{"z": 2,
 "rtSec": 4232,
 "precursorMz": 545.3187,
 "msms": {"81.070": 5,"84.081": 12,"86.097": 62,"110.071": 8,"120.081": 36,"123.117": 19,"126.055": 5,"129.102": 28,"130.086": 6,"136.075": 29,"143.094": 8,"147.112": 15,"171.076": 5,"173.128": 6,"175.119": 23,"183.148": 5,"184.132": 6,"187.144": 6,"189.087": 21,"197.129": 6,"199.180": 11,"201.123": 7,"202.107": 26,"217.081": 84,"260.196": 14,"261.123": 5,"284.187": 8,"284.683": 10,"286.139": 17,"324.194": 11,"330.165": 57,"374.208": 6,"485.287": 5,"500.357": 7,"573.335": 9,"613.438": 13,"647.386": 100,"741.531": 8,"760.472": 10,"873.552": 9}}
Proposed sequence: SELIPYLVR [99%]
Modifications: none
Theoretical neutral mass: 1088.6230 Da
Source protein: Translation initiation factor eIF2B subunit gamma (Eif2b3, B1AUN2)
Location: 226-234
Order not shown by the fragments: S1-E2, P5-V8
Labelled peaks: 86.097 is imm(L/I); 136.075 is imm(Y); 175.119 is y1; 189.087 is a2; 217.081 is b2; 261.123 is internal-PY; 324.194 is y5++; 330.165 is b3; 374.208 is internal-IPY; 647.386 is y5; 760.472 is y6; 873.552 is y7

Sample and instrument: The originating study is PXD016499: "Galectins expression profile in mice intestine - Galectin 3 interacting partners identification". Organism(s): Mus musculus. Conditions of this sample: strain: C57BL/6; material: jejunum enterocytes. Proteolysis: trypsin. The data were collected using HCD fragmentation.